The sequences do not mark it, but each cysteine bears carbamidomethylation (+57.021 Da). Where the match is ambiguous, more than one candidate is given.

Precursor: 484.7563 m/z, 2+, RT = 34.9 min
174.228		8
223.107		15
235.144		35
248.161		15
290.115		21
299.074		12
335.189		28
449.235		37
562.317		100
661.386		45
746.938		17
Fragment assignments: y2 (248.161) | y3 (335.189) | y4 (449.235) | y5 (562.317) | y6 (661.386) | b3-H2O (290.115)
Peptide: GSYVLNSTK
Confidence: very high, 99%
Runners-up: none found
Elemental formula: C42H69N11O15
Precursor mass error: +0.6 ppm
Intensity explained: 74%
Bonds covered: 5 of 8
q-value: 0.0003
Residues the ladder does not order: G1-Y3, T8-K9

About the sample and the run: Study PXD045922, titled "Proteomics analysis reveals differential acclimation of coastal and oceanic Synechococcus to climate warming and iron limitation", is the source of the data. Two marine Synechococcus strains, an oceanic isolate (clade II) and a coastal isolate (clade CB5), were acclimated in semi-continuous triplicate cultures to iron-replete or iron-limited conditions at 27°C and 30°C to study how warming and iron limitation jointly shape physiology and the proteome. Proteomes were compared between temperature and iron treatments within each strain. Sample details: organism: Synechococcus sp; material: cells; medium: Aquil synthetic seawater. Peptides were generated by digestion with trypsin. Spectrometer: Q Exactive.